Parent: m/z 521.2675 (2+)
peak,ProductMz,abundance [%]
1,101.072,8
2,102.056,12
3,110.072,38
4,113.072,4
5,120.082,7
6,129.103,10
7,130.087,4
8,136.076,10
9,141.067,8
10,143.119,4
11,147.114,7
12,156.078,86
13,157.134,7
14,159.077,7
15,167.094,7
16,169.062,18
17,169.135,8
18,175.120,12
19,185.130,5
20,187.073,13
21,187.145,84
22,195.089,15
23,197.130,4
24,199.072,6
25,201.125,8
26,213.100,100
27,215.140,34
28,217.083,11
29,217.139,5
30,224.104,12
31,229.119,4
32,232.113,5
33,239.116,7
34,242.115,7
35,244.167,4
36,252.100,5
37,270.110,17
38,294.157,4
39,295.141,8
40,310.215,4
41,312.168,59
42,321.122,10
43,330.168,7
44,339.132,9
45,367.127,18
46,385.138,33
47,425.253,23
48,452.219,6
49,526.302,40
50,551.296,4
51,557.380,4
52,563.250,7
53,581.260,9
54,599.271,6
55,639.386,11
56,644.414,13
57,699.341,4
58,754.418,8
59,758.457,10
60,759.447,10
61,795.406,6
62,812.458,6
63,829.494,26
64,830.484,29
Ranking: {"EGTDLTIVGH": "99%"}
Matched intensity: 66%
Bond coverage: 8 of 9
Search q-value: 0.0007
From protein: Pyruvate dehydrogenase E1 component subunit beta (PDB1, Q5A5V6)
Position in protein: 252-261
Observed mass: 1040.520 Da
Cleavage: one end was not made by the enzyme
Order not shown by the fragments: E1-G2
Peak assignments:
102.056  a1
110.072  immonium H
156.078  y1
159.077  a2
169.062  b2-H2O
187.073  b2
187.145  internal LT-CO
195.089  y2-H2O
197.130  internal LT-H2O
199.072  internal TD-H2O
201.125  internal DL-CO
213.100  y2
215.140  internal LT
217.083  internal TD
229.119  internal DL
270.110  b3-H2O
294.157  y3-H2O
312.168  y3
330.168  internal TDL
385.138  b4-H2O
425.253  y4
526.302  y5
599.271  b6-H2O
639.386  y6
754.418  y7

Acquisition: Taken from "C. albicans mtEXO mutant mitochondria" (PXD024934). Organism of origin: Candida albicans. The study examines how loss of the main mitochondrial RNA-degrading complex (mtEXO) changes the mitochondrial proteome of Candida albicans. Proteins from mitochondria isolated from mutant and control strains were compared by LC-MS/MS. Sample details: material: isolated mitochondria; extract: FASP trypsin digest. For digestion, trypsin was used. Recorded with HCD fragmentation (instrument: LTQ Orbitrap Elite).